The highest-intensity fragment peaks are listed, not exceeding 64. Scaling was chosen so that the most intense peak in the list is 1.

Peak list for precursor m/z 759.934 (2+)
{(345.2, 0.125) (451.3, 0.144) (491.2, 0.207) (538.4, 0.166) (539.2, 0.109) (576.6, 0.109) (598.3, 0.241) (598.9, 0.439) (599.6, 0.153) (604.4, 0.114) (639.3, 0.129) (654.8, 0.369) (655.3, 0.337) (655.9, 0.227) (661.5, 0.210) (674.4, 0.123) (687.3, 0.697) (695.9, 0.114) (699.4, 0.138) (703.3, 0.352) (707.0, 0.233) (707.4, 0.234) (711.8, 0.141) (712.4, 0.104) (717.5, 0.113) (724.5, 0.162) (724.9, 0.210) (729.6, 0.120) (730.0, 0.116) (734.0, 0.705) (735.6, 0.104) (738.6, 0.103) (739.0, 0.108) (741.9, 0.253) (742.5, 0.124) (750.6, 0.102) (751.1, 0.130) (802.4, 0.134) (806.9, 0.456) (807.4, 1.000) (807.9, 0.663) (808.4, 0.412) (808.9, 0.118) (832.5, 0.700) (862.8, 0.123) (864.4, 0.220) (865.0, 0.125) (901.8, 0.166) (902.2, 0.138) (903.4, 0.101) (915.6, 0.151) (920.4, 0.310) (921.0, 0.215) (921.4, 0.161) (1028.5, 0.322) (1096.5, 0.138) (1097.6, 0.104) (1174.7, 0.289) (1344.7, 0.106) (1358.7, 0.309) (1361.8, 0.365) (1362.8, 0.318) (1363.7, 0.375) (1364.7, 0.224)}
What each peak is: y3 (345.2) | y6 (687.3) | y7 (802.4) | y8 (915.6) | y9 (1028.5) | b1 (491.2) | b2 (604.4) | b3 (717.5) | b4 (832.5) | b7 (1174.7) | b9 (1344.7) | b3-H2O (699.4) | precursor-H2O 2+ (751.1)
ID: (+304.21)-WLLDNVEGLR (confidence 99%)
Modified residues: a TMTpro tag on the N-terminus; Calculated monoisotopic mass: 1517.8527 Da; Bond coverage: 6 of 9; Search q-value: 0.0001; Source protein: Glycerol kinase (glpK, A0A291Q433); Protein positions: 148-157; Species: Streptomyces formicae; Measured neutral mass: 1517.853 Da

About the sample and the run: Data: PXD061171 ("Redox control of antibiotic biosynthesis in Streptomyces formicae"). Organism: Streptomyces formicae. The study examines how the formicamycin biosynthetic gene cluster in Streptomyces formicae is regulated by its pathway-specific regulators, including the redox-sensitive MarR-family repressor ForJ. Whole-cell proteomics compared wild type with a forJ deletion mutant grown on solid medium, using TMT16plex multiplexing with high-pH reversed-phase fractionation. enzyme=trypsin. MS/MS on Orbitrap Eclipse, fragmentation by CID. MS2 resolution: low (0.5 m/z tolerance).